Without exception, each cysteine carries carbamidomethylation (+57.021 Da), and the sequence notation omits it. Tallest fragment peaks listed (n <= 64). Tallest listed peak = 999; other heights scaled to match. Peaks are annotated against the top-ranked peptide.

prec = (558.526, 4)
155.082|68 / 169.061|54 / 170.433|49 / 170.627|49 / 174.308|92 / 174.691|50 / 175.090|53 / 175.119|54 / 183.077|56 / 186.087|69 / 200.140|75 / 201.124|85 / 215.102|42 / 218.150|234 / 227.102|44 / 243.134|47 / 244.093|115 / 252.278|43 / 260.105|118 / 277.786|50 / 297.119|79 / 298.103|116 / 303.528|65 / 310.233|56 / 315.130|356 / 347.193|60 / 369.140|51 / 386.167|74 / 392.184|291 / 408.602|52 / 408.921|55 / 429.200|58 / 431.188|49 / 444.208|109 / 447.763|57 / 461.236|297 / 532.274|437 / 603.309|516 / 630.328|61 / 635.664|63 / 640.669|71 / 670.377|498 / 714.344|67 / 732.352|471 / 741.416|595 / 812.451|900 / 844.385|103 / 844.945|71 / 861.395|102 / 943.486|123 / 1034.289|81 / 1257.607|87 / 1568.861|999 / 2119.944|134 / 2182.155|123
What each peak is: internal AN (186.087); y2-H2O (200.140); y2-NH3 (201.124); y2 (218.150); internal LE (243.134); internal NE (244.093); internal MQ (260.105); internal QAD (315.130); y3 (347.193); internal EAAN (386.167); internal LEAD (429.200); y4-NH3 (444.208); y4 (461.236); y5 (532.274); y6 (603.309); b6 (670.377); y7-H2O (714.344); y7 (732.352); b7 (741.416); b8 (812.451); y8 (861.395); b9 (943.486); b12 (1257.607)
Proposed peptide: KLEADLAAMQADLEEAANEAK
Confidence: 0.99
Mods: none
Molecular formula: C93H155N25O36S
Calculated monoisotopic mass: 2230.0787 Da
Matched intensity: 63%
Bond coverage: 12 of 20
Precursor neutral mass: 2230.075 Da

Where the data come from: The analysed material came from Schistosoma mansoni. Experimental condition: material: esophageal fragment; time: adult, 45 days after mouse infection. Proteins were cut into peptides with trypsin.